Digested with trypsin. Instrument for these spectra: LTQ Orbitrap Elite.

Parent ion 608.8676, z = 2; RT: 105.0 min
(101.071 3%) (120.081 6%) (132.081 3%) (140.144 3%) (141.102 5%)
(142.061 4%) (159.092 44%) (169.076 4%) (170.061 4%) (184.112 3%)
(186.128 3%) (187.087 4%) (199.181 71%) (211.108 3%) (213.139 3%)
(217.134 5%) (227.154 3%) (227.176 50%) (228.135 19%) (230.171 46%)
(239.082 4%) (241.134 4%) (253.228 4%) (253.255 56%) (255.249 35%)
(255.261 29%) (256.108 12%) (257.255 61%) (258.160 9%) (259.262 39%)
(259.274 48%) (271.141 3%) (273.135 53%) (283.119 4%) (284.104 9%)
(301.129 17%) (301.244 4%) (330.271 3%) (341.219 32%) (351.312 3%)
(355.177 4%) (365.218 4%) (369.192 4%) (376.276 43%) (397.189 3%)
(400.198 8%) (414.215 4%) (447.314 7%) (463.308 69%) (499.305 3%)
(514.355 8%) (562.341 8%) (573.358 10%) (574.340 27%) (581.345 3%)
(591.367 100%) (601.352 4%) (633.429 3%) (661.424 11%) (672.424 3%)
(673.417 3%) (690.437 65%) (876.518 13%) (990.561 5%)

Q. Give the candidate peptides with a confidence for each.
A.
- LLNWVQSK(tmt), 0.99

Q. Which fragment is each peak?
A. 376.28 = y1 +K(tmt); 463.31 = y2 +S; 591.37 = y3 +Q; 690.44 = y4 +V; 876.52 = y5 +W; 990.56 = y6 +N; 227.18 = b2 +LL; 341.22 = b3 +N; 573.36 = y3-H2O; 574.34 = y3-NH3; 672.42 = y4-H2O; 199.18 = a2; 228.14 = int LN; 273.14 = int NW-CO; 301.13 = int NW; 400.20 = int NWV; 414.22 = int LNW; 101.07 = immonium Q; 159.09 = immonium W; 230.17 = tag ion

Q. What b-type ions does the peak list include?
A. b2 and b3.

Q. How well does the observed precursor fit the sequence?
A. The mass error is +2.3 ppm, as the calculated m/z is 608.8662.